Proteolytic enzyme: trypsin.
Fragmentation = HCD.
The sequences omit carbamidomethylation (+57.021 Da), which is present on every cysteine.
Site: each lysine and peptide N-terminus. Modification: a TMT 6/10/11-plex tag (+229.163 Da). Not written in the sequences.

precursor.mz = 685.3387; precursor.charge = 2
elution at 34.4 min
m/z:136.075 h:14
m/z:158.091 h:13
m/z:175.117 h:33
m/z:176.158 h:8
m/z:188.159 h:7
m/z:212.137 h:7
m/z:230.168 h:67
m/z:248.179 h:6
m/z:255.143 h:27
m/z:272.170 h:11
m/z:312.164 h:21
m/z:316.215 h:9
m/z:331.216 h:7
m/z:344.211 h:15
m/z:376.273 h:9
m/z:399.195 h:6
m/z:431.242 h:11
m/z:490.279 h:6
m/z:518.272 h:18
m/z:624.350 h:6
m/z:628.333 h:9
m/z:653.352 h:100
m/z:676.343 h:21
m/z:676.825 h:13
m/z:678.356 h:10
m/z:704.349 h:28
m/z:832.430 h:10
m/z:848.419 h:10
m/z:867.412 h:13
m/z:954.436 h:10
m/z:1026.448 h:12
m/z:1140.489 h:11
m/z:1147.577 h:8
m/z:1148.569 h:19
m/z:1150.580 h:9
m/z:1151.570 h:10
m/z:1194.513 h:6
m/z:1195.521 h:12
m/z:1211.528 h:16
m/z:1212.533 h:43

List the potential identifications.
NSSWYSSGPR
Est. probability: 0.99

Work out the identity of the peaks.
immonium Y 136.075; y1-NH3 158.091; y1 175.117; tag ion 230.168; y2-NH3 255.143; y2 272.170; y3-NH3 312.164; a1 316.215; b1 344.211; y4-NH3 399.195; b2 431.242; a3 490.279; b3 518.272; parent-NH3++ 676.825; b4 704.349; b5 867.412; b6 954.436; y9 1026.448

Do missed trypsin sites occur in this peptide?
Count: 0.

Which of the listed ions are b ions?
b1, b2, b3, b4, b5 and b6.